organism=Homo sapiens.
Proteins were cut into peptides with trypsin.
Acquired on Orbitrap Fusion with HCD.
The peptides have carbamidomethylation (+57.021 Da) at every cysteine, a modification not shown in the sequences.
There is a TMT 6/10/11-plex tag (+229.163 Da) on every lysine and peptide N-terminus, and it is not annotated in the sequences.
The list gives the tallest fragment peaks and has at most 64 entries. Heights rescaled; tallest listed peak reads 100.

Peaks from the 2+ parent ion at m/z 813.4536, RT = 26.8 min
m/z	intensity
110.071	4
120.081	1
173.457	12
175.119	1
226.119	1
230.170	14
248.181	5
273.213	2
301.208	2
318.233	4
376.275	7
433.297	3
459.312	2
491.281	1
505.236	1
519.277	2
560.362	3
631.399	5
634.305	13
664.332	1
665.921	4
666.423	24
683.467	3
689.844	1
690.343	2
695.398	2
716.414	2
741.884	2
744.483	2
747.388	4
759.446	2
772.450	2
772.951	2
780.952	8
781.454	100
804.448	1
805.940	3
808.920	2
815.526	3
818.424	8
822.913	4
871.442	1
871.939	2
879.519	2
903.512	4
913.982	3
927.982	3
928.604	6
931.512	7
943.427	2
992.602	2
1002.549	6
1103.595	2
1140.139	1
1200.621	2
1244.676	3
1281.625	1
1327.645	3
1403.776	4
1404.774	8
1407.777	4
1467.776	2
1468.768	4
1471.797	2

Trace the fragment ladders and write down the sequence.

At charge 2+, a precursor m/z of 813.4536 gives a neutral mass of 1624.893 Da.

y ladder from the C-terminus, baseline water + proton = 19.018:
y1 376.275: +357.257 = K(+229.16)
y ion 695.398: +319.123 = an unread stretch
y ion 879.519: +184.121 = perhaps A + L/I (order unknown)
y ion 992.602: +113.083 = L/I
MH+ exceeds the last y ion by 633.30, corresponding to an unread stretch

b-ion ladder, read starting at the N-terminus, from a single proton (1.007):
b1 301.208: +300.201 = A with the terminal +229.16
b ion 519.277: +218.069 = perhaps A + M(+15.99), or M + S (order unknown)
b ion 634.305: +115.028 = D
b ion 747.388: +113.083 = L/I
b ion 818.424: +71.036 = A
b ion 931.512: +113.088 = L/I
b ion 1002.549: +71.037 = A
b ion 1103.595: +101.046 = T
Gap from the last b ion to MH+ - H2O: 504.29 = perhaps K(+229.16) + M(+15.99) (order unknown)

Given the precursor mass, the b ion at 1103.595 and the y ion at 376.275 break bonds that are 147.04 apart: M(+15.99)

That gives A(218.069 Da)DLALATM[+15.9949]K; these steps do not settle the rest. Mass does not tell L from I, so L stands for either.

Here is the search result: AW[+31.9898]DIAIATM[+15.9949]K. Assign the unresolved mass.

218.069: W[+31.9898], 218.069 by calculation
Calculated mass 1624.890 Da; observed 1624.893 Da.

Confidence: highly likely
Fragment matches: y(1) = 376.275 | y(4) = 695.398 | y(6) = 879.519 | y(7) = 992.602 | b(1) = 301.208 | b(2) = 519.277 | b(3) = 634.305 | b(4) = 747.388 | b(5) = 818.424 | b(6) = 931.512 | b(7) = 1002.549 | b(8) = 1103.595 | y(2)-64 = 459.312 | y(3)-64 = 560.362 | y(4)-64 = 631.399 | y(5)-64 = 744.483 | y(6)-64 = 815.526 | y(7)-64 = 928.604 | a(1) = 273.213 | a(2) = 491.281 | a(6) = 903.512 | prec-64^2 = 781.454 | prec-18^2 = 804.448 | intact tag = 230.170